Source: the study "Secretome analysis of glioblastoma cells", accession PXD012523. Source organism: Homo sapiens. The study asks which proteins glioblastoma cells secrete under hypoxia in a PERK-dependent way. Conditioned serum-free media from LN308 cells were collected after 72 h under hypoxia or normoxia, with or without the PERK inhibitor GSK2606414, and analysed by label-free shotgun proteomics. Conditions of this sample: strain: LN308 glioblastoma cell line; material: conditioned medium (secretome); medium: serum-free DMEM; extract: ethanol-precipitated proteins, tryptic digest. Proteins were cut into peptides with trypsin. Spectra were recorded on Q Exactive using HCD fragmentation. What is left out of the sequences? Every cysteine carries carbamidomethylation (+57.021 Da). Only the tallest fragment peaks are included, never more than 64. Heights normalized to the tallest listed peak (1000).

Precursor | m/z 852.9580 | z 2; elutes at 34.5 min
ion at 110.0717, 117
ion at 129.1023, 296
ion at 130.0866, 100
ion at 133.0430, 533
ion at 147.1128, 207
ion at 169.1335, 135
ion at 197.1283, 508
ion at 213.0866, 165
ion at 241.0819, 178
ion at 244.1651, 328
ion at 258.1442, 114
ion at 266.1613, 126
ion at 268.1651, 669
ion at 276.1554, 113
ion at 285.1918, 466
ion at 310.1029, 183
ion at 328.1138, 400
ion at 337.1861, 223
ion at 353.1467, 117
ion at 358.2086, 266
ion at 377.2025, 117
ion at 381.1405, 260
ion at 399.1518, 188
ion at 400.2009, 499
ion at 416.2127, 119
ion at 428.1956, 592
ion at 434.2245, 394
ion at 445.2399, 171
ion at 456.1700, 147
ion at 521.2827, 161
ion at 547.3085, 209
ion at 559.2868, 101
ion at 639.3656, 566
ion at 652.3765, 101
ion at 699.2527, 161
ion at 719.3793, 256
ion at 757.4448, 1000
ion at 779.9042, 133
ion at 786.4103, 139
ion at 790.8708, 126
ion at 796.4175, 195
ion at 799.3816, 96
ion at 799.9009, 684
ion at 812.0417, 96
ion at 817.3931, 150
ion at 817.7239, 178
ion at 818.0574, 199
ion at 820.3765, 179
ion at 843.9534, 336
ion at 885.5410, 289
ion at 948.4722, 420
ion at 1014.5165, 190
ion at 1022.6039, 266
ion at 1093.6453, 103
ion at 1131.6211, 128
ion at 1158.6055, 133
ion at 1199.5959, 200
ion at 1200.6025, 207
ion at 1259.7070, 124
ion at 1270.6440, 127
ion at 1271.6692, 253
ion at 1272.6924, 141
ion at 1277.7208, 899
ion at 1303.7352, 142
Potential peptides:
1) [+26.0157]-IGACPSAHKPLLGTEK, medium
Precursor neutral mass: 1703.901 Da
Annotation: immonium H = 110.0717 | y_1-H2O = 129.1023 | y_1-NH3 = 130.0866 | immonium C(cam) = 133.0430 | y_1 = 147.1128 | a_2 = 169.1335 | b_2 = 197.1283 | y_2-H2O = 258.1442 | internal-HK = 266.1613 | b_3 = 268.1651 | y_2 = 276.1554 | y_3 = 377.2025 | a_4 = 400.2009 | y_4-H2O = 416.2127 | b_4 = 428.1956 | y_4 = 434.2245 | internal-PSAHK = 521.2827 | y_5 = 547.3085 | y_12²⁺ = 639.3656 | y_13²⁺ = 719.3793 | y_7 = 757.4448 | b_15²⁺ = 779.9042 | b_8 = 820.3765 | prec-H2O²⁺ = 843.9534 | y_8 = 885.5410 | b_9 = 948.4722 | y_9 = 1022.6039 | y_10 = 1093.6453 | b_11 = 1158.6055 | y_12-H2O = 1259.7070 | y_12 = 1277.7208